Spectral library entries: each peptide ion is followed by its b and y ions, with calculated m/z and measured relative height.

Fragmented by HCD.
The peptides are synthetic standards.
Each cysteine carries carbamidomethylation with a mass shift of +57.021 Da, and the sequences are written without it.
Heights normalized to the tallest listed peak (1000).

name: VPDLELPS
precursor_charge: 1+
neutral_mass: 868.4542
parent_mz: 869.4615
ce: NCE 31
x: [106.050, 197.128, 203.103, 312.155, 316.187, 425.239, 554.282, 667.366, 770.393]
I: [30, 130, 510, 320, 120, 230, 1000, 510, 40]
annotation: ["y1", "b2", "y2", "b3", "y3", "b4", "b5", "b6", "y7"]

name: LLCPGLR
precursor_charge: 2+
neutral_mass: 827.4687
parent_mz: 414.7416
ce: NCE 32
x: [175.119, 221.642, 227.175, 288.203, 301.658, 345.224, 387.206, 442.277, 602.308, 715.392]
I: [240, 70, 160, 20, 100, 130, 40, 1000, 990, 220]
annotation: ["y1", "y4++", "b2", "y2", "y5++", "y3", "b3", "y4", "y5", "y6"]

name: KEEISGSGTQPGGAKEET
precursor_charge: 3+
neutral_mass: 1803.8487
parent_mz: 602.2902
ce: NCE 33
x: [120.066, 258.145, 366.182, 387.187, 394.693, 445.217, 500.271, 506.246, 577.283, 587.304, 634.304, 644.325, 691.326, 731.357, 788.378, 843.402, 889.426, 1017.485]
I: [100, 50, 30, 60, 660, 90, 120, 80, 30, 70, 80, 80, 210, 90, 1000, 20, 100, 120]
annotation: ["y1", "b2", "b7++", "b3", "y8++", "b9++", "b4", "y4", "y5", "b5", "y6", "b6", "y7", "b7", "y8", "b17++", "b9", "y10"]

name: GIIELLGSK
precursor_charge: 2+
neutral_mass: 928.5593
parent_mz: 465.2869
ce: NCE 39
x: [147.113, 171.113, 234.145, 284.197, 291.166, 404.250, 413.239, 517.334, 646.377, 759.461]
I: [240, 310, 340, 120, 1000, 630, 80, 520, 450, 290]
annotation: ["y1", "b2", "y2", "b3", "y3", "y4", "b4", "y5", "y6", "y7"]

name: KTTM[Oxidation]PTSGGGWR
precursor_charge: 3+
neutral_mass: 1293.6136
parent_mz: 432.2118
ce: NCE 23
x: [175.119, 209.614, 230.150, 238.124, 239.620, 266.635, 310.151, 331.198, 338.670, 360.675, 361.198, 382.186, 409.201, 410.697, 418.220, 475.241, 478.233, 482.719, 532.263, 619.295, 676.333, 720.342, 763.365, 817.395, 820.387]
I: [20, 20, 20, 50, 30, 60, 90, 30, 330, 10, 30, 30, 190, 20, 100, 210, 300, 20, 510, 1000, 80, 40, 50, 40, 20]
annotation: ["y1", "y3++", "b2", "y4++", "b4++", "y5++", "y6++", "b3", "b6++", "y7++", "y2", "b7++", "y8++", "b8++", "y3", "y4", "b4", "y9++", "y5", "y6", "b6", "y7", "b7", "y8", "b8"]

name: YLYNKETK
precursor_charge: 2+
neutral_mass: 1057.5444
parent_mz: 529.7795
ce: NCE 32
x: [147.113, 248.160, 277.155, 377.203, 391.706, 406.203, 448.248, 505.298, 619.341, 782.404, 811.398, 895.488, 912.446]
I: [60, 160, 210, 50, 90, 50, 150, 90, 180, 1000, 60, 220, 10]
annotation: ["y1", "y2", "b2", "y3", "y6++", "b6++", "y7++", "y4", "y5", "y6", "b6", "y7", "b7"]

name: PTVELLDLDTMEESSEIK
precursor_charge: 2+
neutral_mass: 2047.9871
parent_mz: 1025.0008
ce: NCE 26
x: [147.113, 199.108, 260.197, 298.176, 427.219, 476.271, 540.303, 563.304, 653.387, 692.346, 768.414, 821.389, 876.416, 881.498, 952.429, 996.525, 1053.477, 1097.573, 1168.504, 1281.588, 1396.615, 1509.699, 1622.783, 1751.826]
I: [70, 120, 110, 80, 750, 100, 870, 100, 470, 120, 700, 270, 220, 240, 140, 280, 320, 90, 770, 620, 1000, 400, 100, 90]
annotation: ["y1", "b2", "y2", "b3", "b4", "y4", "b5", "y5", "b6", "y6", "b7", "y7", "y15++", "b8", "y8", "b9", "y9", "b10", "y10", "y11", "y12", "y13", "y14", "y15"]

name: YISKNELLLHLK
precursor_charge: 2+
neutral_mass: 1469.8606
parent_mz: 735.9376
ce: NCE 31
x: [147.113, 260.197, 277.155, 364.187, 397.256, 510.340, 554.348, 597.864, 606.343, 623.424, 654.406, 662.885, 735.367, 865.551, 961.535, 979.594, 1074.619, 1107.688, 1194.720, 1211.678]
I: [520, 330, 310, 90, 530, 230, 180, 720, 420, 190, 160, 60, 1000, 190, 200, 670, 250, 90, 740, 70]
annotation: ["y1", "y2", "b2", "b3", "y3", "y4", "y9++", "y10++", "b10++", "y5", "y11++", "b11++", "b6", "y7", "b8", "y8", "b9", "y9", "y10", "b10"]

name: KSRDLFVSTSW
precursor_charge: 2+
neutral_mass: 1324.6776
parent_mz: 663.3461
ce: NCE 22
x: [205.097, 292.129, 561.301, 846.483, 1034.563]
I: [500, 750, 1000, 500, 250]
annotation: ["y1", "y2", "b10++", "b7", "b9"]

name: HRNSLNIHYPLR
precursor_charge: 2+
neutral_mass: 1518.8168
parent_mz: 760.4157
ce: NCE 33
x: [175.119, 294.167, 385.256, 486.760, 548.319, 568.291, 673.360, 685.378, 691.886, 722.369, 835.453, 912.505, 972.512, 1025.589, 1112.621, 1135.576, 1226.664]
I: [1000, 350, 500, 630, 320, 230, 150, 350, 230, 140, 290, 250, 360, 190, 250, 710, 940]
annotation: ["y1", "b2", "y3", "b8++", "y4", "b9++", "b11++", "y5", "y11++", "b6", "b7", "y7", "b8", "y8", "y9", "b9", "y10"]

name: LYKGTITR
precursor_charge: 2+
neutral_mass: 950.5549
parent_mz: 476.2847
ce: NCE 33
x: [175.119, 276.167, 277.155, 338.211, 389.251, 419.743, 462.271, 490.298, 547.320, 675.415, 838.478]
I: [80, 30, 40, 260, 30, 150, 20, 90, 1000, 730, 170]
annotation: ["y1", "y2", "b2", "y6++", "y3", "y7++", "b4", "y4", "y5", "y6", "y7"]